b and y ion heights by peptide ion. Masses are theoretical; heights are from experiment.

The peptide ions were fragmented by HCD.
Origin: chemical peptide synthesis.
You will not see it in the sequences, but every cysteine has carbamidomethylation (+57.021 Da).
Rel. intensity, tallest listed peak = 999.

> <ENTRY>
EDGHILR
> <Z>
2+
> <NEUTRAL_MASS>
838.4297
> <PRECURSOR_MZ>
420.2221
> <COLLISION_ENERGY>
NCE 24
Product m/z	height	annotation
710.394	130	y(6)
595.367	949	y(5)
552.241	70	b(5)
538.346	350	y(4)
439.157	160	b(4)
401.287	370	y(3)
355.701	310	y(6)++
298.187	999	y(5)++
288.203	290	y(2)
269.677	589	y(4)++
245.077	120	b(2)
175.119	240	y(1)

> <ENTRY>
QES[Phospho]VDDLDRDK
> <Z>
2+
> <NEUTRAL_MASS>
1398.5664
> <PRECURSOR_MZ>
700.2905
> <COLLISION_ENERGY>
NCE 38
Product m/z	height	annotation
975.474	140	y(8)
876.406	999	y(7)
761.379	619	y(6)
646.352	599	y(5)
627.238	30	b(10)++
533.268	260	y(4)
488.241	20	y(8)++
438.707	60	y(7)++
418.241	390	y(3)
262.140	90	y(2)
258.108	70	b(2)
147.113	90	y(1)

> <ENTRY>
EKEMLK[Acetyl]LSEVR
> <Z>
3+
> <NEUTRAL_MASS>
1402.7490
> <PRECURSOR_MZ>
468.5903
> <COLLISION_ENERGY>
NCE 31
Product m/z	height	annotation
886.536	20	y(7)
801.417	60	b(6)
773.452	130	y(6)
631.312	120	b(5)
603.346	889	y(5)
518.228	50	b(4)
490.262	999	y(4)
403.230	160	y(3)
387.187	50	b(3)
302.177	20	y(5)++
274.187	380	y(2)
258.145	50	b(2)
245.635	30	y(4)++
175.119	130	y(1)

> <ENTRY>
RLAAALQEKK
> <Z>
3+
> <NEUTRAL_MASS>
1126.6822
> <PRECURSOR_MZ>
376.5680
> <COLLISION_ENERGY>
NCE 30
Product m/z	height	annotation
853.489	20	b(8)
724.446	30	b(7)
716.430	50	y(6)
645.393	120	y(5)
596.388	150	b(6)
532.309	190	y(4)
483.304	999	b(5)
412.267	579	b(4)
404.250	120	y(3)
358.719	20	y(6)++
341.230	250	b(3)
323.200	60	y(5)++
275.208	200	y(2)
270.192	40	b(2)
266.658	10	y(4)++
242.156	50	b(5)++
147.113	180	y(1)

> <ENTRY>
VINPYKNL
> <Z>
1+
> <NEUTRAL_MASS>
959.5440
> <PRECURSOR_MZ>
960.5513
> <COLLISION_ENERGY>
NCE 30
Product m/z	height	annotation
829.457	190	b(7)
748.399	280	y(6)
715.414	110	b(6)
634.356	999	y(5)
587.319	100	b(5)
424.255	160	b(4)
374.240	539	y(3)
327.203	430	b(3)
213.160	140	b(2)

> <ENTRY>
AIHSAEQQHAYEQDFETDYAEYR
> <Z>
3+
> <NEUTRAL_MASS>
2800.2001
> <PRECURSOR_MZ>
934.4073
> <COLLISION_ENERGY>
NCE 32
Product m/z	height	annotation
1728.702	280	y(13)
1565.639	270	y(12)
1436.596	250	y(11)
1309.047	90	y(21)++
1308.538	400	y(10)
1240.517	270	y(20)++
1232.520	80	b(21)++
1197.001	70	y(19)++
1193.511	599	y(9)
1073.512	60	b(10)
1046.443	460	y(8)
968.903	80	y(15)++
917.400	729	y(7)
865.416	340	b(8)
816.352	240	y(6)
804.856	250	b(14)++
737.358	180	b(7)
701.325	999	y(5)
683.313	60	b(12)++
618.791	80	b(11)++
609.299	160	b(6)
538.262	200	y(4)
537.260	330	b(10)++
501.741	410	b(9)++
467.225	70	y(3)
409.219	200	b(4)
338.182	609	y(2)
322.187	689	b(3)
185.128	40	b(2)
175.119	220	y(1)

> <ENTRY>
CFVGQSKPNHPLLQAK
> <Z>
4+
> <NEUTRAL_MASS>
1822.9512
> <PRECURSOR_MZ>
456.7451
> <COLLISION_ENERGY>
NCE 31
Product m/z	height	annotation
1017.584	190	y(9)
806.488	70	y(7)
709.399	539	y(13)++
683.340	30	b(12)++
669.429	659	y(6)
616.859	250	y(11)++
578.272	40	b(10)++
573.343	30	y(10)++
572.377	330	y(5)
555.314	20	y(15)+++
536.277	90	b(14)+++
509.296	430	y(9)++
506.291	330	y(14)+++
473.269	480	y(13)+++
464.196	30	b(4)
460.769	20	y(8)++
459.293	410	y(4)
454.261	20	y(12)+++
407.175	150	b(3)
403.748	100	y(7)++
346.208	100	y(3)
335.218	999	y(6)++
308.106	370	b(2)
218.150	150	y(2)
147.113	220	y(1)

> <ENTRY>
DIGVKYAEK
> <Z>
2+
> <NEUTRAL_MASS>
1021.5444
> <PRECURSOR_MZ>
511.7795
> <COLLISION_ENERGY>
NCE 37
Product m/z	height	annotation
907.525	20	y(8)
876.446	30	b(8)
794.441	999	y(7)
747.404	50	b(7)
737.419	100	y(6)
676.366	50	b(6)
638.351	420	y(5)
510.256	420	y(4)
454.266	150	y(8)++
397.724	230	y(7)++
385.208	50	b(4)
369.213	20	y(6)++
347.193	180	y(3)
319.679	50	y(5)++
286.140	300	b(3)
276.155	70	y(2)
229.118	230	b(2)
147.113	220	y(1)

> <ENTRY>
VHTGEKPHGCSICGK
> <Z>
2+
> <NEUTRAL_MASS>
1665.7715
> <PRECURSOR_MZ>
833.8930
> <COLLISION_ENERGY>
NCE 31
Product m/z	height	annotation
1430.651	490	y(13)
1329.604	260	y(12)
1303.621	160	b(12)
1143.540	180	y(10)
1015.445	889	y(9)
943.474	40	b(9)
918.392	110	y(8)
886.453	100	b(8)
784.359	500	y(14)++
781.333	290	y(7)
760.840	90	b(14)++
732.330	140	b(13)++
724.312	60	y(6)
715.829	659	y(13)++
665.306	60	y(12)++
652.341	290	b(6)
595.772	40	b(11)++
564.281	70	y(5)
524.246	290	b(5)
477.249	60	y(4)
395.204	40	b(4)
364.165	430	y(3)
338.182	300	b(3)
237.135	999	b(2)
204.134	80	y(2)

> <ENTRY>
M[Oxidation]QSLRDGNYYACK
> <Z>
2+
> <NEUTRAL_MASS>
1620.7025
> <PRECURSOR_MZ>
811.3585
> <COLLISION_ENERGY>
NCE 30
Product m/z	height	annotation
1315.574	466	b(11)
1244.536	200	b(10)
1081.473	400	b(9)
990.399	67	y(8)
918.410	133	b(8)
747.345	466	b(6)
704.307	67	y(5)
622.772	67	b(10)++
541.244	533	y(4)
459.709	67	b(8)++
378.181	533	y(3)
307.143	999	y(2)
276.101	133	b(2)
147.113	333	y(1)